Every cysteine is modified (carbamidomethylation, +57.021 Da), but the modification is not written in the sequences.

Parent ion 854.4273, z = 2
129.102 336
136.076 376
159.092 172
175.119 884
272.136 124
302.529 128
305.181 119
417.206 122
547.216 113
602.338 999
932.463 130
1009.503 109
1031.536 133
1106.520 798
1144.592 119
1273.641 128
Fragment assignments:
136.076  immonium Y
159.092  immonium W
175.119  y1
272.136  b2
547.216  b4-17
602.338  y5
932.463  y9
1031.536  y10
1106.520  b10
1144.592  y11
1273.641  y12
Call: DRYELVSAGDAGWLR
ID confidence: 99%
Lower-ranked matches: none
Modifications: none | Elemental formula: C75H114N22O24 | Theoretical neutral mass: 1706.8376 Da | Error: +1.4 ppm | Bonds covered: 7 of 14 | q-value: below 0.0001 | Measured neutral mass: 1706.840 Da

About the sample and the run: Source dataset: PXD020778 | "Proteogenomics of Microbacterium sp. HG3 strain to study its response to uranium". The sample was obtained from Microbacterium sp. Sample conditions: strain: HG3. The digesting enzyme was trypsin. The peptides were measured on Q Exactive HF.